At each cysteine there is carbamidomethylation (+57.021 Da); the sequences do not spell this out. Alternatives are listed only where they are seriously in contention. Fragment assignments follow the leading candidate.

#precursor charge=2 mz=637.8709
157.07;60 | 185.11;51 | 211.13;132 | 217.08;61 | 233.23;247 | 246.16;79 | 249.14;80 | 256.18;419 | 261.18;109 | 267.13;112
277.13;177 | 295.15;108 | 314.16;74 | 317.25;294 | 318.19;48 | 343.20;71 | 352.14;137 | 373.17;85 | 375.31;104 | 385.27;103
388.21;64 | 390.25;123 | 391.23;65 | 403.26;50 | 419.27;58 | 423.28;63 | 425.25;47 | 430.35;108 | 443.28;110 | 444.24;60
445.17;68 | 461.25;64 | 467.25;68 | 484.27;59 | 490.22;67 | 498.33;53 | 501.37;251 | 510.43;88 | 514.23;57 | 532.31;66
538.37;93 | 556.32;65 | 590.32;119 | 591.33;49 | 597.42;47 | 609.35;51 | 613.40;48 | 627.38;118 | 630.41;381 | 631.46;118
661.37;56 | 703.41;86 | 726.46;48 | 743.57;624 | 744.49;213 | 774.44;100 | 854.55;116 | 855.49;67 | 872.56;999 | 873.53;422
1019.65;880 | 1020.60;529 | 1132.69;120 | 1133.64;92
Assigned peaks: [(246.16, "y2"), (256.18, "b3"), (317.25, "y3"), (375.31, "a4"), (385.27, "b4-H2O"), (403.26, "b4"), (430.35, "y4"), (484.27, "y5-NH3"), (501.37, "y5"), (510.43, "y9^2"), (514.23, "b5-H2O"), (532.31, "b5"), (613.40, "y6-NH3"), (627.38, "b6-H2O"), (630.41, "y6"), (631.46, "y6 13C"), (726.46, "y7-NH3"), (743.57, "y7"), (744.49, "y7 13C"), (774.44, "b7"), (854.55, "y8-H2O"), (872.56, "y8"), (873.53, "y8 13C"), (1019.65, "y9"), (1020.60, "y9 13C"), (1132.69, "y10"), (1133.64, "y10 13C")]
Suggested sequence: AALFEIEAIAVK (prob. 0.99)
Theoretical neutral mass: 1273.7282 Da
Cleavages seen: 9 of 11
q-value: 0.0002

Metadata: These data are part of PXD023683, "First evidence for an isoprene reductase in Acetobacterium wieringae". The sample: organism: enrichment culture (Acetobacterium wieringae and Comamonas sp.); material: cells; medium: H2/bicarbonate minimal medium; treatment: isoprene; time: 10 days. Cleaved with trypsin. Data were collected with HCD fragmentation on Orbitrap Fusion Lumos. The fragment scans are low resolution (about ±0.5 m/z).